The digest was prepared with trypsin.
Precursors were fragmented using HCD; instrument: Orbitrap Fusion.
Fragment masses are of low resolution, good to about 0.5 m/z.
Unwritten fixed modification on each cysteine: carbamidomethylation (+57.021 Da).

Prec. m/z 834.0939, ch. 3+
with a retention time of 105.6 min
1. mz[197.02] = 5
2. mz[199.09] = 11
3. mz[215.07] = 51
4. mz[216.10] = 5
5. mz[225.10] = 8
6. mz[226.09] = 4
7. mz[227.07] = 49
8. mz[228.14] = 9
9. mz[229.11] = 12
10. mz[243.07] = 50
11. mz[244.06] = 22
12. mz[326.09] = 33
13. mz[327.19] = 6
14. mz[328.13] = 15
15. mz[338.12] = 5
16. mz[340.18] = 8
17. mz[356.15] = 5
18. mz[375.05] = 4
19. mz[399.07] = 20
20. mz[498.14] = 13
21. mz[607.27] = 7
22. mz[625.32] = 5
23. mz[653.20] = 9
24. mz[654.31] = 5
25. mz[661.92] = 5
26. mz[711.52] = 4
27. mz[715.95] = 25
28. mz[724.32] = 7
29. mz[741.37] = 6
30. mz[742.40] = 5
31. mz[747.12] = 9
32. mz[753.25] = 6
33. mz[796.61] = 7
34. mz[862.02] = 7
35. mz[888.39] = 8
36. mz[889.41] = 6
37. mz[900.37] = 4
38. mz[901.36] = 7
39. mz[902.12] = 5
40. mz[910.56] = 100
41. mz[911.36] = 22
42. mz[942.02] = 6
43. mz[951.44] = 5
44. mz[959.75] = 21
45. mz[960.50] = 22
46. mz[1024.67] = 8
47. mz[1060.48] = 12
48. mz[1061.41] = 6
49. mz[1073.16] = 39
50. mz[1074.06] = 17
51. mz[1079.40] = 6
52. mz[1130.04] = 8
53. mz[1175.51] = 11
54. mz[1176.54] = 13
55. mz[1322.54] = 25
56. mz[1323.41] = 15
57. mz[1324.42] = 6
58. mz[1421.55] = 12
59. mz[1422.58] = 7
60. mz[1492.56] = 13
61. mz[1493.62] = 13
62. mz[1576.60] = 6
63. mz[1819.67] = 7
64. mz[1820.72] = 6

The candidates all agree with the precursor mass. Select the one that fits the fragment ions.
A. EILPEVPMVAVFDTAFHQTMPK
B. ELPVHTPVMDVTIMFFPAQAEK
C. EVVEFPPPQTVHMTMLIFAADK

Choose A, EILPEVPMVAVFDTAFHQTMPK. Compare the matched b and y ions: 23 for A, 3 for B and 5 for C.

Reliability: 99%
Matched peaks: 215.07 = a2+, 225.10 = b2-H2O+, 227.07 = y2-NH3+ or b4++, 243.07 = b2+, 244.06 = y2+, 328.13 = a3+, 338.12 = b3-H2O+, 356.15 = b3+, 375.05 = y3+, 498.14 = y13+++, 607.27 = y16+++, 661.92 = y11++, 711.52 = y12++, 715.95 = y19+++, 724.32 = y6-NH3+, 741.37 = y6+, 747.12 = y13++, 796.61 = y14++, 862.02 = y15++, 888.39 = y7+, 901.36 = y16-H2O++, 910.56 = y16++, 959.75 = y17++, 1024.67 = y18++, 1060.48 = y9+, 1073.16 = y19++, 1079.40 = b10+, 1130.04 = y20++, 1175.51 = y10+, 1322.54 = y11+, 1323.41 = y11+ iso1, 1421.55 = y12+, 1422.58 = y12+ iso1, 1492.56 = y13+, 1493.62 = y13+ iso1